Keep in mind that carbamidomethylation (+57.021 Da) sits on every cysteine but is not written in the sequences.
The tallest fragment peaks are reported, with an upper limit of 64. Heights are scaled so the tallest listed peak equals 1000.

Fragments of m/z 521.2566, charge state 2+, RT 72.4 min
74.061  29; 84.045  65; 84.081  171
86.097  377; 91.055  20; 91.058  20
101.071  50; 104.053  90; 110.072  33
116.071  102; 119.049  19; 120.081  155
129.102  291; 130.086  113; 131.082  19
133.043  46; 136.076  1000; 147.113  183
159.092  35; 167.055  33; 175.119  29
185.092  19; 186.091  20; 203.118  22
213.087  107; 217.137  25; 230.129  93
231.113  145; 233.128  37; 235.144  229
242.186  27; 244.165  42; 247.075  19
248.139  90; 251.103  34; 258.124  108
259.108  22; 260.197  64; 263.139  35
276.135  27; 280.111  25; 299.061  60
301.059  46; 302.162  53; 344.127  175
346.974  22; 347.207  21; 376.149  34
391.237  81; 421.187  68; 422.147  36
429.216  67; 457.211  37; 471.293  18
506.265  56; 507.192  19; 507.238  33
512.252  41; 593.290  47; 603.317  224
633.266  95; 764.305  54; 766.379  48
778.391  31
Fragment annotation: y1 +K 147.113; y2 +I 260.197; y3 +M 391.237; y4 +D 506.265; y5 +P 603.317; y5²⁺ 302.162; y6 +Y 766.379; b2 +QF 276.135; y1-H2O 129.102; y1-NH3 130.086; y2-H2O 242.186; b2-H2O 258.124; b2-NH3 259.108; b3-H2O 421.187; b5-H2O 633.266; b6-H2O 764.305; a1 101.071; a2 248.139; p-H2O²⁺ 512.252; int PD-CO 185.092; int PD 213.087; int DM 247.075; int PDM 344.127; int YPD 376.149; int PDMI 457.211; int YPDM 507.192; imm(Q-NH3) 84.045; imm(K-NH3) 84.081; imm(L/I) 86.097; imm(M) 104.053; imm(F) 120.081; imm(Y) 136.076
Candidate: QFYPDMIK (very high)
PTMs: none
Molecular formula: C49H72N10O13S
Calculated monoisotopic mass: 1040.5001 Da
Precursor mass error: -1.4 ppm
Matched intensity: 73%
Protein: Methanethiol oxidase (selenbp1, A0A8C4DN00)
Residues: 428-435
Precursor neutral mass: 1040.499 Da

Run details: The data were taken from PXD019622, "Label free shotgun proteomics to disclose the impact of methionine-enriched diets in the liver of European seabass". Organism: Dicentrarchus labrax. Experimental condition: material: liver; time: 85 days of feeding. The proteins underwent trypsin digestion. Note that the instrument was Q Exactive.